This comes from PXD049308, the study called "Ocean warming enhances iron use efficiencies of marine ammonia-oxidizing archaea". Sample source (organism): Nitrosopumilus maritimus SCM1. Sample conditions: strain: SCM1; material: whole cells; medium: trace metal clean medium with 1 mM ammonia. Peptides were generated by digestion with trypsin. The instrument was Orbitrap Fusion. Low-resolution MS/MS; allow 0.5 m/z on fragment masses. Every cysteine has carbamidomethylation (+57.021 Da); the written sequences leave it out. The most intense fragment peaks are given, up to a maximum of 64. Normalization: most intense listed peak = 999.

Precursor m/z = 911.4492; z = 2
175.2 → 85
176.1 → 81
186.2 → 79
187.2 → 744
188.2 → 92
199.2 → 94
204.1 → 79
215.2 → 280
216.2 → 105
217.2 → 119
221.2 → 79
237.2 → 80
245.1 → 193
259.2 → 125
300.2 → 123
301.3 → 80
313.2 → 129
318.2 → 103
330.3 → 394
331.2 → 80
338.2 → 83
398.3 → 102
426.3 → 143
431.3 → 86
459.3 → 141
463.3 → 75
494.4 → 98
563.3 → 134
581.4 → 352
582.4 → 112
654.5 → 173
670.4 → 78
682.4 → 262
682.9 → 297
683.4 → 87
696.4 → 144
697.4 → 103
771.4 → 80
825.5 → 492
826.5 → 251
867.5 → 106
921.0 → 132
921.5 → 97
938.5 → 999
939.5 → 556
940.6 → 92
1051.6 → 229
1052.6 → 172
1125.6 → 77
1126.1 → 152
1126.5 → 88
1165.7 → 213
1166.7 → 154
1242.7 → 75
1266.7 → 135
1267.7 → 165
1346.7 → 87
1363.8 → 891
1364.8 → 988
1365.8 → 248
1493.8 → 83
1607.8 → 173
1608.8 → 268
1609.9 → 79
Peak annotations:
y1 175.2
y2 338.2
y4 494.4
y5 581.4
y6 696.4
y7 825.5
y8 938.5
y9 1051.6
y10 1165.7
y11 1266.7
y12 1363.8
y12(2+) 682.4
y14 1607.8
b2 215.2
b3 330.3
b4 459.3
b7 771.4
b10 1126.5
y5-H2O 563.3
y8-NH3 921.5
y12-NH3 1346.7
b3-NH3 313.2
b8-NH3 867.5
a2 187.2
a4 431.3
y5 13C 582.4
y7 13C 826.5
y8 13C 939.5
y9 13C 1052.6
y10 13C 1166.7
Sequences that fit:
1. TIDEPTNIIEDSGVYR, probability 99%
Molecular formula: C78H124N20O30 | Bond coverage: 13 of 15 | Protein match: PEFG-CTERM sorting domain-containing protein (Nmar_1684, A9A2Q3) | Species: Nitrosopumilus maritimus